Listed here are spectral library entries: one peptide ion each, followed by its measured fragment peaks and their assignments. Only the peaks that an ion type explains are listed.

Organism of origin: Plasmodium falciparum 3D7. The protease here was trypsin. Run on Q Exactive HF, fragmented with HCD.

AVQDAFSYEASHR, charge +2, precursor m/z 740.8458
110.071,2651 immonium H
120.081,3945 immonium F
136.075,2796 immonium Y
143.118,6401 a2
171.113,2733 b2
175.119,4046 y1
187.071,782 int DA
216.097,2355 int QD-CO
228.134,1051 int VQ
244.092,5126 int QD
299.170,698 b3
312.177,870 y2
315.129,2904 int QDA
343.159,1018 int VQD
399.209,1445 y3
414.200,1712 b4
470.245,3952 y4
485.236,817 b5
599.289,3155 y5
646.785,2607 y11-H2O^2
647.277,1135 y11-NH3^2
762.352,3870 y6
832.356,728 y7-NH3
849.384,9999 y7
978.447,642 y8-H2O
996.452,8711 y8
1067.485,5577 y9
1182.515,6044 y10
1293.545,1293 y11-NH3
Assignment confidence: 0.99

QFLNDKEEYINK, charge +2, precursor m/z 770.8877
120.081,2929 immonium F
129.102,9999 y1-H2O
130.086,2541 y1-NH3
136.076,7019 immonium Y
147.113,4094 y1
228.134,1132 int LN
244.128,2933 y2-NH3
248.139,4897 a2
258.121,1533 b2-H2O
261.155,7987 y2
276.133,2294 b2
293.113,2118 int EY
371.210,891 b3-H2O
372.191,1017 b3-NH3
374.240,1447 y3
389.216,1168 b3
422.153,810 int EEY
537.299,1524 y4
600.282,1627 b5-H2O
601.269,1223 b5-NH3
761.882,2403 precursor-H2O^2
795.387,1133 y6
858.393,845 b7-NH3
923.471,1023 y7
987.448,1775 b8-NH3
1038.496,881 y8
1150.510,853 b9-NH3
1152.560,1610 y9
1265.632,1314 y10
Assignment confidence: 0.99

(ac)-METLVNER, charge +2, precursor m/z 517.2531
72.081,5034 immonium V
74.061,652 immonium T
84.045,2026 immonium E-H2O
86.097,9999 immonium L/I
102.055,4367 immonium E
104.053,2951 immonium M
112.087,436 immonium R-NH3
146.063,4887 a1
158.092,501 y1-NH3
174.058,3762 b1
175.119,3198 y1
185.165,1542 int LV-CO
187.144,2191 int TL-CO
197.128,633 int TL-H2O
213.160,408 int LV
215.139,1153 int TL
244.092,462 int NE
287.135,526 y2-NH3
303.101,1686 b2
304.163,750 y2
386.138,2464 b3-H2O
401.177,1146 y3-NH3
404.150,448 b3
418.205,3574 y3
630.357,3137 y5
731.406,2978 y6
842.436,950 y7-H2O
860.445,1429 y7
Assignment confidence: 0.99